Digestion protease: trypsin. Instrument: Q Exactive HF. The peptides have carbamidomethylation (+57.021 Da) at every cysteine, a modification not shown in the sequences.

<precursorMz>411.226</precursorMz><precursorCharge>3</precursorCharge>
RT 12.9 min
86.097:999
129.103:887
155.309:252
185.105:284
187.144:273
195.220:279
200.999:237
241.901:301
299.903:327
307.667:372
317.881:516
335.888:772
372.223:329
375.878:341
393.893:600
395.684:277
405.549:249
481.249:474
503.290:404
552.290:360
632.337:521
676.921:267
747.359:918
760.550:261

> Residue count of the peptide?
11 residues.

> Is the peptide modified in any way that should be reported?
No, there is none to report.

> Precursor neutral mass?
1230.656 Da, the result of (m/z minus 1.00728) times 3.

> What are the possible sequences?
KAATLDEAREK
Reliability: 99%

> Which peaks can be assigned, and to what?
86.10: imm L/I; 129.10: y1-H2O; 307.67: y5-H2O^2+; 372.22: b4; 405.55: precursor-NH3^3+; 481.25: y8^2+; 503.29: y4; 552.29: y10^2+; 632.34: y5; 747.36: y6

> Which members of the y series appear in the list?
y4, y5, y6, y8 and y10.

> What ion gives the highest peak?
At m/z 86.097: imm L/I, corresponding to the immonium ion of leucine or isoleucine.

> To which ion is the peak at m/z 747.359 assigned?
Ion y6 is the peak at m/z 747.359: the last 6 residues (DEAREK), charge 1+.

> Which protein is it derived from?
Pyrimidine-nucleoside phosphorylase (BATR1942_17740, A0ABM5M2R0), residues 285 to 295.